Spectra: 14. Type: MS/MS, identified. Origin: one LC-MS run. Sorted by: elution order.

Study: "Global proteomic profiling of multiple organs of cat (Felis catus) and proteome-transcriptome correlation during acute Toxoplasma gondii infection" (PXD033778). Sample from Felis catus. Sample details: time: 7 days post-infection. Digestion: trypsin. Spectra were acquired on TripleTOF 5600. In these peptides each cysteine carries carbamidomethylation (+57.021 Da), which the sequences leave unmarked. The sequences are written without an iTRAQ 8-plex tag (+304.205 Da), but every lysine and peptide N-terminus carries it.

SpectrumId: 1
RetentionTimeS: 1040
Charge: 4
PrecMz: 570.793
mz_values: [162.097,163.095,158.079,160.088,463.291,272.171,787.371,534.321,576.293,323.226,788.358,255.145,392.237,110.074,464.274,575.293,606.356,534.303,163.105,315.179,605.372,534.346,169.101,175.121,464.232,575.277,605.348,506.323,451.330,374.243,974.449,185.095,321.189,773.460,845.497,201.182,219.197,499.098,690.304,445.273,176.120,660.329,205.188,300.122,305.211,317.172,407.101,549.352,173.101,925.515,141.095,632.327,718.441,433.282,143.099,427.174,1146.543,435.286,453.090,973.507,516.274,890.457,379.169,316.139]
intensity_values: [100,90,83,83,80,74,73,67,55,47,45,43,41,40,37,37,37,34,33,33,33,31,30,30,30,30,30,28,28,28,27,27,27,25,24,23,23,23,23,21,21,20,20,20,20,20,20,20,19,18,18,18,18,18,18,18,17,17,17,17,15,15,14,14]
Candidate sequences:
#1 SAAAPAAPGHTASVPDSSEPR (0.90)
Marked peaks: 175.12 (y1), 272.17 (y2), 575.28 (y5), 690.30 (y6), 787.37 (y7), 392.24 (b1), 534.32 (b3), 605.35 (b4), 773.46 (b6), 255.15 (y2-NH3), 445.27 (b2-H2O), 435.29 (a2), 506.32 (a3), 110.07 (imm(H)), 305.21 (cleaved tag)

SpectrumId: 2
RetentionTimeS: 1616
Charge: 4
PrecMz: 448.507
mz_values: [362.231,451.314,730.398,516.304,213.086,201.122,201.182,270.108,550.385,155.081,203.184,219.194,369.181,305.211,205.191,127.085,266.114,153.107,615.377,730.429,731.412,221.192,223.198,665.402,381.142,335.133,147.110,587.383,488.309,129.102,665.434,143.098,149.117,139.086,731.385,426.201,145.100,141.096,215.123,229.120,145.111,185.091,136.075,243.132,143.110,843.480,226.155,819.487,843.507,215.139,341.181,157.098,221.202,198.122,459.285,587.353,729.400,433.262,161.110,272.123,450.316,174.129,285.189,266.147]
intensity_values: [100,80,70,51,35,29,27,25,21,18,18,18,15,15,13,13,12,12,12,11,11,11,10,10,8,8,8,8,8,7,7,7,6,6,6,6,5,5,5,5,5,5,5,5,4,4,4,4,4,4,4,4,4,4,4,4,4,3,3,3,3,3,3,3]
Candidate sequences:
#1 GPGVDIEGPDVK (0.99)
Marked peaks: 451.31 (y1), 550.39 (y2), 665.40 (y3), 819.49 (y5), 362.23 (b1), 459.29 (b2), 516.30 (b3), 615.38 (b4), 730.40 (b5), 843.48 (b6), 488.31 (a3), 127.09 (internal PG-CO), 155.08 (internal PG), 185.09 (internal PD-CO), 213.09 (internal PD), 215.14 (internal IE-CO), 243.13 (internal IE), 270.11 (internal GPD), 272.12 (internal GVD), 305.21 (cleaved tag)

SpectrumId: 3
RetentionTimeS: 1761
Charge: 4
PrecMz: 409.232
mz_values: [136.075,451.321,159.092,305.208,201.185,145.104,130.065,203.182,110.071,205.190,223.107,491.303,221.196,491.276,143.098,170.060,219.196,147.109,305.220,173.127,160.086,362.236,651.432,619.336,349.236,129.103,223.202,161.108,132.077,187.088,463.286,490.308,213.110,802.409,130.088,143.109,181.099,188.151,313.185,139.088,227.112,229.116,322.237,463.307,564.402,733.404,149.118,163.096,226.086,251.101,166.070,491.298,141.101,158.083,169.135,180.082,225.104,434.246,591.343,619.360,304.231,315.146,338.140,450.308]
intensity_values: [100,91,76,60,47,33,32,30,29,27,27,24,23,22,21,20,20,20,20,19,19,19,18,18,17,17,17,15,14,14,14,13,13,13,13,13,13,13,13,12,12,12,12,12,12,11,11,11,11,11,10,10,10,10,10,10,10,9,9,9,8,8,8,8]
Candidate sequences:
#1 WQNSYSIK (0.98)
Marked peaks: 451.32 (y1), 564.40 (y2), 651.43 (y3), 491.30 (b1), 619.36 (b2), 733.40 (b3), 802.41 (b4-H2O), 463.31 (a1), 338.14 (internal SYS), 136.08 (imm(Y)), 159.09 (imm(W))

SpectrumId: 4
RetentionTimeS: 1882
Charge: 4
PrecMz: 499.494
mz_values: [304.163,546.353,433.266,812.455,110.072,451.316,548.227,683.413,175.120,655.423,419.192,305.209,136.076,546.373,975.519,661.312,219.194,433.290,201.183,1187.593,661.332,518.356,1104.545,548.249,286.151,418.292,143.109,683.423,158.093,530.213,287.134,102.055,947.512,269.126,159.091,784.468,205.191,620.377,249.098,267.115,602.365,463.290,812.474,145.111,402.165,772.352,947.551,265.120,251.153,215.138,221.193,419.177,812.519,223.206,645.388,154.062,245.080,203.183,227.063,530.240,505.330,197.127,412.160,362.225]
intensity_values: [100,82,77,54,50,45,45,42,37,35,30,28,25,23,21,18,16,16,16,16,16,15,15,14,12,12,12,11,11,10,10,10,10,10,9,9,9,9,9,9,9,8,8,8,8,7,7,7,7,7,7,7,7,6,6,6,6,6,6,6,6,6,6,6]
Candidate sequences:
#1 QLHEYETELEDER (0.99)
Marked peaks: 175.12 (y1), 304.16 (y2), 419.19 (y3), 548.23 (y4), 661.31 (y5), 433.27 (b1), 546.35 (b2), 683.41 (b3), 812.46 (b4), 975.52 (b5), 1104.55 (b6), 158.09 (y1-NH3), 286.15 (y2-H2O), 287.13 (y2-NH3), 402.17 (y3-NH3), 530.21 (y4-H2O), 772.35 (y6-H2O), 1187.59 (b7-H2O), 518.36 (a2), 655.42 (a3), 102.06 (imm(E)), 110.07 (imm(H)), 136.08 (imm(Y))

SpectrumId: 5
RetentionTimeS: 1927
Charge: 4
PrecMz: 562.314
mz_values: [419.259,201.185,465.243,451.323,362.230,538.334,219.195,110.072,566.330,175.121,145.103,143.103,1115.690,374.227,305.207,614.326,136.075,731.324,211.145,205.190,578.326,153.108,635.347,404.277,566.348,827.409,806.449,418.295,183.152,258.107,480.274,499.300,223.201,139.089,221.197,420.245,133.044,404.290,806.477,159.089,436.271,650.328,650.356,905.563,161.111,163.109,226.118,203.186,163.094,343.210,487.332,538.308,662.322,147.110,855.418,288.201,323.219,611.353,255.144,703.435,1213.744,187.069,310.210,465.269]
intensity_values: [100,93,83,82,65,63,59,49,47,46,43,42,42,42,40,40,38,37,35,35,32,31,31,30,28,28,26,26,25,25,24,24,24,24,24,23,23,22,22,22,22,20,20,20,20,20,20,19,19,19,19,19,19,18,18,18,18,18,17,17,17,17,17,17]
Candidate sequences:
#1 CLPQADAAPLVVQVHPAR (0.90)
Marked peaks: 175.12 (y1), 343.21 (y3), 480.27 (y4), 806.48 (y7), 1115.69 (y10), 465.24 (b1), 578.33 (b2), 110.07 (imm(H)), 133.04 (imm(C(cam)))

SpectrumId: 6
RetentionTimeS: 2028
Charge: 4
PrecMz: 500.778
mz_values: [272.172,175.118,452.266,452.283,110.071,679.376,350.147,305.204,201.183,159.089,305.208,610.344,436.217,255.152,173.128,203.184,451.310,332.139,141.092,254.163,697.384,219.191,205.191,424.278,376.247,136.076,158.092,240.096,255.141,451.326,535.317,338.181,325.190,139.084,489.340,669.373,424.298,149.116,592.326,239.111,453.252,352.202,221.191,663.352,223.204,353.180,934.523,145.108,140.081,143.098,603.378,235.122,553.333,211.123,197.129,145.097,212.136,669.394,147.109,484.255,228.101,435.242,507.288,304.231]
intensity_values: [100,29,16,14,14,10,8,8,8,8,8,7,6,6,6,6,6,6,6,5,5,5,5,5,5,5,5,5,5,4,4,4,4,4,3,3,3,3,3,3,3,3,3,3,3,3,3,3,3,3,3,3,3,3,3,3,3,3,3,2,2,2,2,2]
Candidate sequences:
#1 FTGSIQQLTVHPDPR (0.99)
Marked peaks: 175.12 (y1), 272.17 (y2), 484.26 (y4), 934.52 (y8), 435.24 (y11 3+), 452.28 (b1), 553.33 (b2), 610.34 (b3), 697.38 (b4), 158.09 (y1-NH3), 254.16 (y2-H2O), 255.14 (y2-NH3), 535.32 (b2-H2O), 679.38 (b4-H2O), 235.12 (internal HP), 338.18 (internal TVH), 350.15 (internal HPD), 110.07 (imm(H))

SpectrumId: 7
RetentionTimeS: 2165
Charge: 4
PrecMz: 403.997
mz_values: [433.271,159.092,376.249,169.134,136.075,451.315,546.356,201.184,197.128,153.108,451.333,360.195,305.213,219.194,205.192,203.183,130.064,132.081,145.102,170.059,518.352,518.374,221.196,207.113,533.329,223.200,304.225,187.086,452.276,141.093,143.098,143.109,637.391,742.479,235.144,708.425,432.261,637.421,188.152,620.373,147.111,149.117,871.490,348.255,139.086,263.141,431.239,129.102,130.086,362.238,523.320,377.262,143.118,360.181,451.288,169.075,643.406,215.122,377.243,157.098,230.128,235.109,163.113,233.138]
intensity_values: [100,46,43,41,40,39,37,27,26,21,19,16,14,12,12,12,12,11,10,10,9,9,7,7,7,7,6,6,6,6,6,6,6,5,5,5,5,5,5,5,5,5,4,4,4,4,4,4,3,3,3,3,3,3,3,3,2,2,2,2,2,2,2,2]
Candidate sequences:
#1 AGIPVYAWK (0.99)
Marked peaks: 451.32 (y1), 637.39 (y2), 708.43 (y3), 871.49 (y4), 376.25 (b1), 433.27 (b2), 546.36 (b3), 643.41 (b4), 742.48 (b5), 620.37 (y2-NH3), 348.26 (a1), 518.35 (a3), 169.13 (internal PV-CO), 197.13 (internal PV), 207.11 (internal YA-CO), 235.11 (internal YA), 136.08 (imm(Y)), 159.09 (imm(W)), 305.21 (cleaved tag)

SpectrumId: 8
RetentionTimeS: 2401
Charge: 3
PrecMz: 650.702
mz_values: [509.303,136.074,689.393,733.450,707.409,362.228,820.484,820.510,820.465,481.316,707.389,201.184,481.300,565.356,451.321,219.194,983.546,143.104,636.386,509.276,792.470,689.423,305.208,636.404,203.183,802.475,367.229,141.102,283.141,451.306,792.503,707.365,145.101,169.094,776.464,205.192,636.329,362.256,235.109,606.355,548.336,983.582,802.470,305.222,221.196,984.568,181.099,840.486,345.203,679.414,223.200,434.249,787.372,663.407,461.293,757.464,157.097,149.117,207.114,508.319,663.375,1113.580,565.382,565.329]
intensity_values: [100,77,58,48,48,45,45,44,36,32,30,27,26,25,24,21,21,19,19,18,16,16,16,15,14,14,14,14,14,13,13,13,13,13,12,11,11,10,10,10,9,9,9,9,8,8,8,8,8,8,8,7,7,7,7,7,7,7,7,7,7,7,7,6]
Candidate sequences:
#1 GFPTIYFSPANK (0.99)
Marked peaks: 451.32 (y1), 565.36 (y2), 636.40 (y3), 733.45 (y4), 367.23 (y4 2+), 362.23 (b1), 509.30 (b2), 606.36 (b3), 707.41 (b4), 820.48 (b5), 983.55 (b6), 548.34 (y2-NH3), 802.47 (y5-H2O), 1113.58 (y7-NH3), 689.39 (b4-H2O), 802.48 (b5-H2O), 481.30 (a2), 207.11 (internal FS-CO), 235.11 (internal FS), 283.14 (internal PAN), 136.07 (imm(Y))

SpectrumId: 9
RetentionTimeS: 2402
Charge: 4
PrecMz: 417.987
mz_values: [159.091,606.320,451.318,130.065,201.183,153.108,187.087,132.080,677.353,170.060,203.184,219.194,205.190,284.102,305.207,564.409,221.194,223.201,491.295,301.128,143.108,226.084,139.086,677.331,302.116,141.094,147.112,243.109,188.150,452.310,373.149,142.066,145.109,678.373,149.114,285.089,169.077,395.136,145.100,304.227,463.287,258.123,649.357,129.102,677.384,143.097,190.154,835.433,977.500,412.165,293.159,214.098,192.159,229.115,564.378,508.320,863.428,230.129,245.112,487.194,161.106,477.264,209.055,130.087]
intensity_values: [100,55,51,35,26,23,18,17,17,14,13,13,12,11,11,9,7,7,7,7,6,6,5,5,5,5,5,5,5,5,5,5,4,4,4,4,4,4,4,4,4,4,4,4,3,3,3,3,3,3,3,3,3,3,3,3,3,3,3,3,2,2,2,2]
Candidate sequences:
#1 WDAWNQLK (0.99)
Marked peaks: 451.32 (y1), 564.41 (y2), 491.30 (b1), 606.32 (b2), 677.35 (b3), 863.43 (b4), 649.36 (a3), 373.15 (internal DAW), 487.19 (internal DAWN), 159.09 (imm(W))

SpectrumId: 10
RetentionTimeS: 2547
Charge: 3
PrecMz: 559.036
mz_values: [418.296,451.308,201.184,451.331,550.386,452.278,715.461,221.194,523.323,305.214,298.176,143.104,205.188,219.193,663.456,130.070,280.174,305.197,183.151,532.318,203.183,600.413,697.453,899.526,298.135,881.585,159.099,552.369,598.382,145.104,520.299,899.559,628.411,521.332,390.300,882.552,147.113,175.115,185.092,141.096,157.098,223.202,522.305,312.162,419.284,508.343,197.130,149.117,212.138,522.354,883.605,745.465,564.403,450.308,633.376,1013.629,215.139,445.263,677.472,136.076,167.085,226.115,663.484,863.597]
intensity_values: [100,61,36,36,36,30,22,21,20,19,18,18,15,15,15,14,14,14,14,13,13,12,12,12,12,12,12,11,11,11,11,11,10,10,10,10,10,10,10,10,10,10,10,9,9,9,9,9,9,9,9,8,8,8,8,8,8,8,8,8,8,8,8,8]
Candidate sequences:
#1 LPLSPSLLVK (0.99)
Marked peaks: 550.39 (y2), 663.48 (y3), 863.60 (y5), 418.30 (b1), 715.46 (b4), 899.56 (b6), 697.45 (b4-H2O), 390.30 (a1), 298.18 (internal PLS), 305.21 (cleaved tag)

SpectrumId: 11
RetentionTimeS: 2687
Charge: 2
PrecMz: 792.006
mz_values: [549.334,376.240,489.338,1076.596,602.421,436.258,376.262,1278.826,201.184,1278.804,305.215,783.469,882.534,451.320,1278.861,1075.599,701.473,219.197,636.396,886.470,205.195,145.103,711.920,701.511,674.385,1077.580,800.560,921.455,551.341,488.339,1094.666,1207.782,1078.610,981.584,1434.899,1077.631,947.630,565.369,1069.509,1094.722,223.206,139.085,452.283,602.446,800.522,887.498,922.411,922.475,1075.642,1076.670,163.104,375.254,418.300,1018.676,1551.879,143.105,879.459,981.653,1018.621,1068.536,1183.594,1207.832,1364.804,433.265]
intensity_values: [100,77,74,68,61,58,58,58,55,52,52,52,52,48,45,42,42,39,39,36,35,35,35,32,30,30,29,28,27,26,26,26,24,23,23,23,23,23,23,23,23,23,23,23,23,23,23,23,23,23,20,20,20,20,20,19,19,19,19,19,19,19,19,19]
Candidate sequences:
#1 AILVVFANK (0.99)
Marked peaks: 451.32 (y1), 565.37 (y2), 636.40 (y3), 783.47 (y4), 882.53 (y5), 1094.67 (y7), 1207.78 (y8), 489.34 (b2), 602.42 (b3), 701.47 (b4), 800.56 (b5), 947.63 (b6), 1018.68 (b7), 433.27 (y5-NH3 2+), 305.22 (cleaved tag)

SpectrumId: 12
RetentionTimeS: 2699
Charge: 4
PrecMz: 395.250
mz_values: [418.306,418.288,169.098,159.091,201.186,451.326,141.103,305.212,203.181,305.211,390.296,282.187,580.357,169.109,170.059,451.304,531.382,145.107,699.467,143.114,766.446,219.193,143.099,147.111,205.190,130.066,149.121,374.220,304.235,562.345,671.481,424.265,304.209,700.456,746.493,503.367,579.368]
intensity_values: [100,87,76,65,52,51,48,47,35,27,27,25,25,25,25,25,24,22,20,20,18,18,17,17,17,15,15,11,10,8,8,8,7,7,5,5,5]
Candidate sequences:
#1 LIPALWEK (0.99)
Marked peaks: 451.33 (y1), 580.36 (y2), 766.45 (y3), 531.38 (b2), 699.47 (b4), 562.35 (y2-H2O), 390.30 (a1), 671.48 (a4), 159.09 (imm(W)), 305.21 (cleaved tag)

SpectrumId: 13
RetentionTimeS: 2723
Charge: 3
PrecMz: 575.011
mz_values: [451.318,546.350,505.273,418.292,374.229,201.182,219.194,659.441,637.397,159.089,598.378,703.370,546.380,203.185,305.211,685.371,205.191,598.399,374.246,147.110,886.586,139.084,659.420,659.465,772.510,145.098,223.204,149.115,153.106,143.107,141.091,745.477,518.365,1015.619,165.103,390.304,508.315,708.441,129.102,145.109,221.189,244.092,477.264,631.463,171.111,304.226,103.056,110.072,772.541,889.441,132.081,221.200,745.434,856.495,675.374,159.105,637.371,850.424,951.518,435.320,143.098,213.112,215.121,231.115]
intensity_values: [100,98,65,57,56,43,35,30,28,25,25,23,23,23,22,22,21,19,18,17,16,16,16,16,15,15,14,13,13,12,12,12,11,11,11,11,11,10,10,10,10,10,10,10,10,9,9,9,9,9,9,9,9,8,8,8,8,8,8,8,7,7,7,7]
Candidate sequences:
#1 LQILNEAWK (0.99)
Marked peaks: 451.32 (y1), 637.40 (y2), 708.44 (y3), 951.52 (y5), 418.29 (b1), 546.35 (b2), 659.44 (b3), 772.51 (b4), 1015.62 (b6), 390.30 (a1), 518.37 (a2), 305.21 (cleaved tag)

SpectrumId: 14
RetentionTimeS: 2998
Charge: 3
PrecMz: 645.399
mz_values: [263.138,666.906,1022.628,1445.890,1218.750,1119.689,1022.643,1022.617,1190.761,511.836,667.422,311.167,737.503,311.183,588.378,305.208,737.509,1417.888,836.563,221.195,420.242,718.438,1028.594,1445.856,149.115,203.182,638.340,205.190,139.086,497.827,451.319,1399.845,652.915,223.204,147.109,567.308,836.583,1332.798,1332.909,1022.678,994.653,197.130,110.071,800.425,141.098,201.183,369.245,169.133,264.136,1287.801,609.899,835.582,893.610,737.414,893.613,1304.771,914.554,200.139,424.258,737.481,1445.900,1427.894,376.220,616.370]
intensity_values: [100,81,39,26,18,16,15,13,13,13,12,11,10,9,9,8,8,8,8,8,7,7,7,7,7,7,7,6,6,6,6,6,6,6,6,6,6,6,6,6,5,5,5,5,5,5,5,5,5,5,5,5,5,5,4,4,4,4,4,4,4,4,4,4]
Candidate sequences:
#1 KVADVSQFK (0.90)
Marked peaks: 451.32 (y1), 737.51 (b1), 836.58 (b2), 1022.64 (b4), 511.84 (b4 2+), 994.65 (a4)